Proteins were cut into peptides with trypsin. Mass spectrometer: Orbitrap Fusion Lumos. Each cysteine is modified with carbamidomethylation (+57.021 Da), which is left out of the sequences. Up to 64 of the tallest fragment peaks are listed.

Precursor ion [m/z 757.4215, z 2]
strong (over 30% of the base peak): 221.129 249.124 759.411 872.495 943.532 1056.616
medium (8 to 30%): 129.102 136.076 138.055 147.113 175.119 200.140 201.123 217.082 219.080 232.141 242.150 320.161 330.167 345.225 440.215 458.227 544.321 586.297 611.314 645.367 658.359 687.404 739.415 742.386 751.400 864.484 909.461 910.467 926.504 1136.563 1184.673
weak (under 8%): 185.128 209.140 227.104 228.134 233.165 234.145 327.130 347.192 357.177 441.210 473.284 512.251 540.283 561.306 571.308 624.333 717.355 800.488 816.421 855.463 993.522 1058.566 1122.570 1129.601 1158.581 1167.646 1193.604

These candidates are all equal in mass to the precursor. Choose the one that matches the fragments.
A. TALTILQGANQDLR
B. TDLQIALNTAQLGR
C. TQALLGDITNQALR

Best fit: B
Matched fragment ions of the b and y series: 1 for A, 15 for B and 1 for C.

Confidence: secure, 99%
Fragment annotation: y1 (175.119) | IA internal (185.128) | LN-CO internal (200.140) | b2 (217.082) | LN internal (228.134) | y2 (232.141) | LQ internal (242.150) | b3 (330.167) | y3 (345.225) | DLQ internal (357.177) | b4-H2O (440.215) | b4 (458.227) | y4 (473.284) | y5 (544.321) | b5 (571.308) | b6-H2O (624.333) | y6 (645.367) | y7-NH3 (742.386) | y7 (759.411) | y8-NH3 (855.463) | y8 (872.495) | y9-NH3 (926.504) | y9 (943.532) | y10 (1056.616) | y11-NH3 (1167.646) | y11 (1184.673)